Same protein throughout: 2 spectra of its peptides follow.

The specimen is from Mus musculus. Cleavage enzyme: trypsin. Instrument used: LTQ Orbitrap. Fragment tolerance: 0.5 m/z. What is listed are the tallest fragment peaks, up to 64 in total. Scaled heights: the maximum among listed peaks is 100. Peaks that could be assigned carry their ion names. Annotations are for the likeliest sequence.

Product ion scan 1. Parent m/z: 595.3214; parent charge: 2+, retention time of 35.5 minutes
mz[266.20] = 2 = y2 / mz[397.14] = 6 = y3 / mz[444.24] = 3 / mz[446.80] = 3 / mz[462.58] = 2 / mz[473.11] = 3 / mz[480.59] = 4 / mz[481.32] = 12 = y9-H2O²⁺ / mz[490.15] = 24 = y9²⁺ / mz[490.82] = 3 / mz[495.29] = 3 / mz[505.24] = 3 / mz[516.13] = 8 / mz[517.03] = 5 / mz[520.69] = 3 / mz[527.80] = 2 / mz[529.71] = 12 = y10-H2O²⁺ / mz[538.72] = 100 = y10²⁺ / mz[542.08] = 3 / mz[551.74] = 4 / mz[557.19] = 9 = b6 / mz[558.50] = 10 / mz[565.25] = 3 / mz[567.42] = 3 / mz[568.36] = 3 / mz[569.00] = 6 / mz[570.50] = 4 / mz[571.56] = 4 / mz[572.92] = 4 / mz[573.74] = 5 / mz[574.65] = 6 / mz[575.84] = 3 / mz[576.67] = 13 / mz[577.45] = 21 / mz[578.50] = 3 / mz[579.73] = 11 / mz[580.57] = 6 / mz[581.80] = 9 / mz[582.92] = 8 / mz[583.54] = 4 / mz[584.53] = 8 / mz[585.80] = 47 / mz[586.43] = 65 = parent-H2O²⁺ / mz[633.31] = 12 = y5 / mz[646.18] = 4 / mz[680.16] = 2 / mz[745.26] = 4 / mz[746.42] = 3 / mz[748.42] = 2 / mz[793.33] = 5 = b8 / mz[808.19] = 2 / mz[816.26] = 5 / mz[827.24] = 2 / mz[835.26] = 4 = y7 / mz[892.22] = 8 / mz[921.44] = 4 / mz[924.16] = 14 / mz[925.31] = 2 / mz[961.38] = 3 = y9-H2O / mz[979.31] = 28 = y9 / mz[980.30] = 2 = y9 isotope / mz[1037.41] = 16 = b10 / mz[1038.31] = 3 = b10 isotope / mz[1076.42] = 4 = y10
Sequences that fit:
- LPSGSDHVMLK(+6) (confidence 0.99)

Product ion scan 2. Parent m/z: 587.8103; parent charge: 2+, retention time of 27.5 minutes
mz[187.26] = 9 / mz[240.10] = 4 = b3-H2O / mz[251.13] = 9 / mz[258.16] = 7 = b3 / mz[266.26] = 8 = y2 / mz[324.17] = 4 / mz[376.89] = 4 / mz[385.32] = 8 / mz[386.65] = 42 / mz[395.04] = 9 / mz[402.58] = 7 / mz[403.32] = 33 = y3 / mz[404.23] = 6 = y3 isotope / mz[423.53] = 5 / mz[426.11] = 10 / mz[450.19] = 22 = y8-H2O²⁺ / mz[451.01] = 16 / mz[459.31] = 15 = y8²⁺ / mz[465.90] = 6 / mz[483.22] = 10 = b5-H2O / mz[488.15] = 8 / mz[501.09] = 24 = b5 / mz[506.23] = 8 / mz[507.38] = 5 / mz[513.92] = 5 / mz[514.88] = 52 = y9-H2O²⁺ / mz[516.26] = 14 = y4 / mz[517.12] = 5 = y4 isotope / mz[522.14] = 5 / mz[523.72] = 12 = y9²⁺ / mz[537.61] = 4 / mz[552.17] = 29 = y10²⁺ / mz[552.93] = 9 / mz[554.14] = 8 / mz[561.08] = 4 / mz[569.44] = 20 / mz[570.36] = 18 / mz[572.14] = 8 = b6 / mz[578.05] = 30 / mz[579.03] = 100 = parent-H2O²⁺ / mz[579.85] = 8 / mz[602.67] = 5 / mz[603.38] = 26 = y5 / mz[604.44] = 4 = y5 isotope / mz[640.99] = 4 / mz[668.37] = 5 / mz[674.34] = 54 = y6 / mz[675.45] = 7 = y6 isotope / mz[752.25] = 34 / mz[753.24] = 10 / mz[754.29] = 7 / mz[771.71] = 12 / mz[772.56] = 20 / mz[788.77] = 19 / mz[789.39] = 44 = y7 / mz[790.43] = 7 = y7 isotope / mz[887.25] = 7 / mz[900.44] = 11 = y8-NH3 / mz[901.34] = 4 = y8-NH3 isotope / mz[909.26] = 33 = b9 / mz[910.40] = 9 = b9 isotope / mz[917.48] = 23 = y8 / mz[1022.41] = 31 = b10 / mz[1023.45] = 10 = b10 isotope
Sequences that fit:
- AGEQDASIHLK(+6) (confidence 0.99)

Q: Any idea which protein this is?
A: Neural cell adhesion molecule 1 (Ncam1, P13595).

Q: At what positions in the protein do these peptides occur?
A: AGEQDASIHLK (294-304), LPSGSDHVMLK (652-662).

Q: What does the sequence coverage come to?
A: Coverage by residue: 22 of 1115 (2%).